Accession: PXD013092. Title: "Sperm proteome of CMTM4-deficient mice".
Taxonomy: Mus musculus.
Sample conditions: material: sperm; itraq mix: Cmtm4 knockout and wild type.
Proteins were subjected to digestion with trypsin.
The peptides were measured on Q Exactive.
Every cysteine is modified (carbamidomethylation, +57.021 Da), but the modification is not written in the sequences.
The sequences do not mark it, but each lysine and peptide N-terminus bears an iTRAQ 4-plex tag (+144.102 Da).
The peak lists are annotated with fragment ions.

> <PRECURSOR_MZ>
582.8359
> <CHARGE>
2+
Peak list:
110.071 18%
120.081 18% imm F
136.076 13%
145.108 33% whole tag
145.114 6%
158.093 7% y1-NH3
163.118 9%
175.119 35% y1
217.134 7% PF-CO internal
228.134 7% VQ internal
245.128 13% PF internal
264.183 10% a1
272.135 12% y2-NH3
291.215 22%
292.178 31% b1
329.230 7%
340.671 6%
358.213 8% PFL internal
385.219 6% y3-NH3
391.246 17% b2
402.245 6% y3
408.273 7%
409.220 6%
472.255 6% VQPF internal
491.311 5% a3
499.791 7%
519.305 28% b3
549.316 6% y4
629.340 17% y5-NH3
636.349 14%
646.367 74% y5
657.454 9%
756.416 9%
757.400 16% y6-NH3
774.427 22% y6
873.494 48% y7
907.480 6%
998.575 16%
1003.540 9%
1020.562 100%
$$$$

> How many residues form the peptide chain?
Number of residues: 8.

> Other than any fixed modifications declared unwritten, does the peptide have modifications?
No, there is none to report.

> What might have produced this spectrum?
1. FVQPFLNR 99%

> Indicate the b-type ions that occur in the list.
b1, b2 and b3.

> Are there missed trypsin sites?
Missed cleavages: none.

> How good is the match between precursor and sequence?
Computed m/z 582.8359, giving -0.1 ppm error.

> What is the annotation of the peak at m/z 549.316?
The signal at m/z 549.316 is annotated y4: the last 4 residues (FLNR), charge 1+.